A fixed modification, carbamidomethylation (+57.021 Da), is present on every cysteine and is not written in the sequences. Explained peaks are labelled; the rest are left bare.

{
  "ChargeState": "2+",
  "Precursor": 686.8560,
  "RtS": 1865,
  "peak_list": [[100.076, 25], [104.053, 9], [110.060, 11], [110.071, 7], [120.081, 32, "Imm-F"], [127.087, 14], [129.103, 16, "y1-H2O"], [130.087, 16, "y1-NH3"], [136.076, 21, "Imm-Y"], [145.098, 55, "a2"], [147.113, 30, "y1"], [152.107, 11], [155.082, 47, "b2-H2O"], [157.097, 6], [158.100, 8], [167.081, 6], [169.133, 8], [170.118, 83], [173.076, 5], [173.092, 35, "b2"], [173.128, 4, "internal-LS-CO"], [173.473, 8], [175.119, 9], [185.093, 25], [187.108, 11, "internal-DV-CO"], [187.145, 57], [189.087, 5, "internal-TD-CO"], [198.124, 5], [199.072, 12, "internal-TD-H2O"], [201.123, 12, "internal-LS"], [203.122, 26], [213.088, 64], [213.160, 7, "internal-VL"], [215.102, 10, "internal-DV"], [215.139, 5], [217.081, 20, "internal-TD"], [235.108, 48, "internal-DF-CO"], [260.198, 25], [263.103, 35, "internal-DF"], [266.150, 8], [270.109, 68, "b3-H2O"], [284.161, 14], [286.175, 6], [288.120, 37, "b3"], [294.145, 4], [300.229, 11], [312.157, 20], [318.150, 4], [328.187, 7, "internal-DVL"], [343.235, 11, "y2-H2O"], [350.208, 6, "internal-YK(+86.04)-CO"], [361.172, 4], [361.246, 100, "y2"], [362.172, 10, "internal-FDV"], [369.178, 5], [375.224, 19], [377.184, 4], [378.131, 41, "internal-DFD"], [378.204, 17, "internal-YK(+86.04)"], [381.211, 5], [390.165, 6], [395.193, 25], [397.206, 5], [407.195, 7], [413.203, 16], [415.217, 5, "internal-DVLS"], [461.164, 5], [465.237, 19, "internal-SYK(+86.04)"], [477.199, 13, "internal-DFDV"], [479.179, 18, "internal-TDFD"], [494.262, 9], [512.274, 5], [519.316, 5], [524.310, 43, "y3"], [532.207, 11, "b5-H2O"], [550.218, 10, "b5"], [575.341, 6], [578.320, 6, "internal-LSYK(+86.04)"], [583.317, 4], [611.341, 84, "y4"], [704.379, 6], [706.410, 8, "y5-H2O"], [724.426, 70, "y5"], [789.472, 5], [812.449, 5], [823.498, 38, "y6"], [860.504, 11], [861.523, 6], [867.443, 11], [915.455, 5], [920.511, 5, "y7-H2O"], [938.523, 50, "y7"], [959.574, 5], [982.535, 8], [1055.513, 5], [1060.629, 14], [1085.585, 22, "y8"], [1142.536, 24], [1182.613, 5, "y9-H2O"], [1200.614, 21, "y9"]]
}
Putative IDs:
1. ATDFDVLSYK(+86.04)K | fairly high
PTMs: hydroxyisobutyrylation on K10
Chemical formula: C63H97N13O21
Monoisotopic mass: 1371.6922 Da
Backbone bonds with an ion: 9 of 10
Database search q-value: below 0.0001
From protein: Phosphatidylinositol-3-phosphatase SAC1 (Sacm1l, Q9EP69)
Organism: Mus musculus

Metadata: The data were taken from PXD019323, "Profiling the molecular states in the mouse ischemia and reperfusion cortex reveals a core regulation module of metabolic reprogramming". The sample comes from Mus musculus. Proteolytic enzyme: trypsin. Peptides were fragmented with HCD and the spectra were recorded on Q Exactive Plus.